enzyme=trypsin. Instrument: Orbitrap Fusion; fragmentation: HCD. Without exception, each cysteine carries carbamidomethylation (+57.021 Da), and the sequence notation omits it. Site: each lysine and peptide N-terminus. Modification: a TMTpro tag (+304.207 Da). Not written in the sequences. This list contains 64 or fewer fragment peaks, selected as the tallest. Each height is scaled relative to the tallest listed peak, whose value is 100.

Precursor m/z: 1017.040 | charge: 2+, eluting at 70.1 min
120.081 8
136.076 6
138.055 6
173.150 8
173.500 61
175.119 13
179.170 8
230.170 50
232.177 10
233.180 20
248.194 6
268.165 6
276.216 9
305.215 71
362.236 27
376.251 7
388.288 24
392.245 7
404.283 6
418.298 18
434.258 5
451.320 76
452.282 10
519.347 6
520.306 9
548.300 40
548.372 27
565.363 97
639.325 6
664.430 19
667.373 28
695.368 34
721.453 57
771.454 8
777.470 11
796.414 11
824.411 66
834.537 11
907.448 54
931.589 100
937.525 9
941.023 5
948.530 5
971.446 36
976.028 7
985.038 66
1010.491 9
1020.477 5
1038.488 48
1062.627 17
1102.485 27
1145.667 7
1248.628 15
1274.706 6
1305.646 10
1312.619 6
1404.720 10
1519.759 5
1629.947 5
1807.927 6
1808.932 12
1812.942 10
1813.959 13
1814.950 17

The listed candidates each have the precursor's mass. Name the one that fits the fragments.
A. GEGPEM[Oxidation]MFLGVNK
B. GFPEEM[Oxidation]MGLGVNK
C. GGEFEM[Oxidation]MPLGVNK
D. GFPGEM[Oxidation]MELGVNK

The answer is C. A count of matched b and y ions gives 8 for A, 7 for B, 14 for C and 7 for D.

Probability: 99%
Peak identities: 120.081 imm F | 268.165 internal-PLG | 305.215 whole tag | 362.236 b1 | 451.320 y1 | 520.306 a3 | 548.300 b3 | 565.363 y2 | 664.430 y3 | 667.373 a4 | 695.368 b4 | 721.453 y4 | 796.414 a5 | 824.411 b5 | 834.537 y5 | 907.448 b6-CH4SO | 931.589 y6 | 971.446 b6 | 985.038 precursor-CH4SO^2 | 1038.488 b7-CH4SO | 1062.627 y7 | 1102.485 b7 | 1145.667 y8-CH4SO | 1248.628 b9-CH4SO | 1274.706 y9-CH4SO | 1305.646 b10-CH4SO | 1312.619 b9 | 1404.720 b11-CH4SO